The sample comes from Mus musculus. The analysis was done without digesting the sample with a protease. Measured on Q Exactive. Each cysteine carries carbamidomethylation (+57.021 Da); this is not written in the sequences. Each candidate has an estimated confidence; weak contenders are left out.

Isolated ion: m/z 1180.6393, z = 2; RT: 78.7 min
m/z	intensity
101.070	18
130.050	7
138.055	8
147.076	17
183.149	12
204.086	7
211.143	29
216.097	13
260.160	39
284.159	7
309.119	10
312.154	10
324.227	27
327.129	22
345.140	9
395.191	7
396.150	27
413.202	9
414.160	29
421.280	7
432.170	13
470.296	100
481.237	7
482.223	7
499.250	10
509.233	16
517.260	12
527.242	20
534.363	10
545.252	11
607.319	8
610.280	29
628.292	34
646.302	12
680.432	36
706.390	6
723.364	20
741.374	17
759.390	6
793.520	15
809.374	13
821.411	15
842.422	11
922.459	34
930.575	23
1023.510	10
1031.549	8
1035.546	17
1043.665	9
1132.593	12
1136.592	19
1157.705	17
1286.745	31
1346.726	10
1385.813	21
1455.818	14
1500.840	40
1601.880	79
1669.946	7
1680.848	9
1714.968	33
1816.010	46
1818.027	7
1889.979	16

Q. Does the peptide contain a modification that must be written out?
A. None to report.

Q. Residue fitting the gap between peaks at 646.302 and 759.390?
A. Observed difference: 113.088. Matching residue: leucine or isoleucine (L/I). Residue mass: 113.084.

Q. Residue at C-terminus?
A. Glutamine (Q).

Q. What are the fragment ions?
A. 101.07 is immonium Q, 130.05 is y1-NH3+, 147.08 is y1+, 183.15 is internal LP-CO, 211.14 is internal LP, 216.10 is internal SQ, 260.16 is y2+, 324.23 is internal LPL, 327.13 is b3-H2O+, 345.14 is b3+, 414.16 is b4-H2O+, 421.28 is internal LPLP, 432.17 is b4+, 470.30 is y4+, 517.26 is a5+, 527.24 is b5-H2O+, 534.36 is internal PLPLL, 545.25 is b5+, 628.29 is b6-H2O+, 646.30 is b6+, 680.43 is y6+, 741.37 is b7-H2O+, 759.39 is b7+, 793.52 is y7+, 842.42 is b8-H2O+, 930.58 is y8+, 1043.67 is y9+, 1157.71 is y10+, 1286.75 is y11+, 1385.81 is y12+, 1500.84 is y13+, 1601.88 is y14+, 1680.85 is b15+, 1714.97 is y15+, 1816.01 is y16+

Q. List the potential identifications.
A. ESQSLTLTDVENLHLPLPLLQ
Probability correct: 0.99
Close rivals: -

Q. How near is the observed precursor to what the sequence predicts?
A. The error is +0.2 ppm relative to the theoretical m/z of 1180.6390.

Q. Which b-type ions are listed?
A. b3, b4, b5, b6, b7 and b15.

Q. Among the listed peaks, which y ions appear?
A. y1, y2, y4, y6, y7, y8, y9, y10, y11, y12, y13, y14, y15 and y16.